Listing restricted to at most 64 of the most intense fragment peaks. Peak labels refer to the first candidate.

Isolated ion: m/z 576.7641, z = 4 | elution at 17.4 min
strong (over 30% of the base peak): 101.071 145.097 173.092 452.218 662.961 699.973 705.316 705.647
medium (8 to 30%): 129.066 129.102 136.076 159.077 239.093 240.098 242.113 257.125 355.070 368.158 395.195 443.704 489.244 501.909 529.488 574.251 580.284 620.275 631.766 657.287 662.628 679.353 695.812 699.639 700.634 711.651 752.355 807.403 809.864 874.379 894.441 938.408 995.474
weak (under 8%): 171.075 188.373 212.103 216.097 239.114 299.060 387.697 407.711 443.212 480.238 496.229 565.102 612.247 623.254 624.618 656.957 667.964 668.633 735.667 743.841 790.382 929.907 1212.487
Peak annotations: 489.244 [y4], 387.697 [y6²⁺ +RE], 452.218 [y7²⁺ +E], 574.251 [y9²⁺ +ED], 631.766 [y10²⁺ +D], 695.812 [y11²⁺ +K], 752.355 [y12²⁺ +I], 501.909 [y12³⁺], 809.864 [y13²⁺ +D], 668.633 [y16³⁺ +QQE], 173.092 [b2 +TA], 443.212 [y7-H2O²⁺], 443.704 [y7-NH3²⁺], 623.254 [y10-NH3²⁺], 743.841 [y12-NH3²⁺], 929.907 [y15-NH3²⁺], 145.097 [a2], 101.071 [immonium Q]
Proposed peptides:
#1 TAQQQEDIKDEDEREAREN 0.99
PTMs: none; Precursor error: +0.5 ppm; Matched intensity: 39%; Bond coverage: 10 of 18; From protein: FAS-associated factor 1 (FAF1, Q9UNN5); Protein's organism: Homo sapiens; Measured neutral mass: 2303.027 Da; Specificity: one end was not made by the enzyme; Order not shown by the fragments: T1-A2, Q4-E6, E11-D12, R14-E15, A16-N19

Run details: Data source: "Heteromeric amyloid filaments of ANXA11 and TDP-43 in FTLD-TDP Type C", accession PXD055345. This sample is of Homo sapiens origin. Experimental condition: material: prefrontal cortex, sarkosyl-insoluble filament extract; clinical group: FTLD-TDP type C; extract: sarkosyl-insoluble, chymotrypsin digest; fraction: 5. enzyme=chymotrypsin. The spectra come from Q Exactive Plus, and fragmentation was by HCD.